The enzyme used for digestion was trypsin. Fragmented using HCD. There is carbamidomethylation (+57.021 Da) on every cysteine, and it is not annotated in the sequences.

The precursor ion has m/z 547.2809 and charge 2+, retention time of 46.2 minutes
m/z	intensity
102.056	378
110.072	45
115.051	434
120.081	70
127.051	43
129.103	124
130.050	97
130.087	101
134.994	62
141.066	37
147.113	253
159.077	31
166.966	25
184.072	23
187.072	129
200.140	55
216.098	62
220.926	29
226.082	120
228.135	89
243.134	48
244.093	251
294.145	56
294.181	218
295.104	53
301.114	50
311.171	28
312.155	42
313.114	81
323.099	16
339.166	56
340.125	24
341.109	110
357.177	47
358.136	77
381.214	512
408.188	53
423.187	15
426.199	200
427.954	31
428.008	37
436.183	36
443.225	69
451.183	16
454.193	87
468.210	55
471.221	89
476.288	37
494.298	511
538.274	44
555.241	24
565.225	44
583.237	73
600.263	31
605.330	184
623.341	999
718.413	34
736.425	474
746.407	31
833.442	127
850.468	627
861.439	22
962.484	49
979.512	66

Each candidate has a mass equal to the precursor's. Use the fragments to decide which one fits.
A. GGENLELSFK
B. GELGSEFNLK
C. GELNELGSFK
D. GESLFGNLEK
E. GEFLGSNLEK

The peptide is GGENLELSFK (A). The counts of b and y ions that match are 13 for A, 3 for B, 4 for C, 2 for D and 2 for E.

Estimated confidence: very high
Interpreted peaks: 623.341 (y5), 850.468 (y7), 381.214 (y3), 494.298 (y4), 736.425 (y6), 115.051 (b2), 102.056 (imm E), 147.113 (y1), 244.093 (b3), 294.181 (y2), 605.330 (y5-H2O), 187.072 (int(GE)), 833.442 (y7-NH3), 129.103 (y1-H2O), 226.082 (b3-H2O), 341.109 (b4-NH3), 130.087 (y1-NH3), 471.221 (b5), 228.135 (int(NL)), 454.193 (b5-NH3), 358.136 (b4), 583.237 (b6-NH3), 120.081 (imm F), 443.225 (a5), 979.512 (y8), 216.098 (a3), 339.166 (int(ENL-H2O)), 200.140 (int(NL-CO)), 301.114 (int(GEN)), 962.484 (y8-NH3), 243.134 (int(LE)), 357.177 (int(ENL)), 538.274 (prec-H2O++), 476.288 (y4-H2O), 718.413 (y6-H2O), 600.263 (b6), 159.077 (int(GE-CO)), 340.125 (b4-H2O)